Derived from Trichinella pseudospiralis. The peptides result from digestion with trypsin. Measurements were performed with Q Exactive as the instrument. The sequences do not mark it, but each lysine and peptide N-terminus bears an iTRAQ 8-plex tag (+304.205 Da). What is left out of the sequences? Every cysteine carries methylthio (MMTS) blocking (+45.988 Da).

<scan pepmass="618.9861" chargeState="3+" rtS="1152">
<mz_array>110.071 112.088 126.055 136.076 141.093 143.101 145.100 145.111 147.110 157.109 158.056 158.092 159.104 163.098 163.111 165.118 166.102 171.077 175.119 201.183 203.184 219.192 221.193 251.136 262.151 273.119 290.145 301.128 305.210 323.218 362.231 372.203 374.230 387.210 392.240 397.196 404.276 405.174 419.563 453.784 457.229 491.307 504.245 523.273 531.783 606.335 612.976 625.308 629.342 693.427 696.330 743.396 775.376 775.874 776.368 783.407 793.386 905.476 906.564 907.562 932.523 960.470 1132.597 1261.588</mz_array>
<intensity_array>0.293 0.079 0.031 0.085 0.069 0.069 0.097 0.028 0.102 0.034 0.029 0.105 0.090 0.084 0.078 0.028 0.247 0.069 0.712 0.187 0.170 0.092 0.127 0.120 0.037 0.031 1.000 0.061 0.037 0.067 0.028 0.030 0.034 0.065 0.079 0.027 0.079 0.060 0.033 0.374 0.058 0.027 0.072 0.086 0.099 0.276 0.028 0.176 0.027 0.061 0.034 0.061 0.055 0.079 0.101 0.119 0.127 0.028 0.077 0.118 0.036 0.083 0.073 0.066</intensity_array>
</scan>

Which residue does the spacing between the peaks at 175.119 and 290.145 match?
They sit 115.026 apart, and that matches aspartate (D) (residue mass 115.027).

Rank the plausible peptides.
SVN[Deamidated]HYRPPPPN[Deamidated]DR [high, 99%]

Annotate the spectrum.
110.071 = imm. H | 112.088 = imm. R-NH3 | 136.076 = imm. Y | 157.109 = y1-H2O | 158.092 = y1-NH3 | 175.119 = y1 | 273.119 = y2-NH3 | 290.145 = y2 | 301.128 = int HY | 305.210 = intact tag | 372.203 = b4 2+ | 392.240 = b1 | 397.196 = y7 2+ | 405.174 = y3 | 457.229 = int HYR | 491.307 = b2 | 504.245 = int PPPPN[Deamidated] | 523.273 = b6-NH3 2+ | 531.783 = b6 2+ | 606.335 = b3 | 612.976 = p-H2O 3+ | 625.308 = y10 2+ | 696.330 = y6 | 743.396 = b4 | 775.376 = y7-H2O | 776.368 = y7-NH3 | 783.407 = b11 2+ | 793.386 = y7

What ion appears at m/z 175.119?
The ion y1 gives the peak at m/z 175.119; it corresponds to the last residue (R), charge 1+.

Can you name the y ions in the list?
y1, y2, y3, y6, y7 and y10.

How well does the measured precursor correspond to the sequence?
A theoretical m/z of 618.9848 puts the error at +2.0 ppm.

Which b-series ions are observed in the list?
b1, b2, b3, b4, b6 and b11.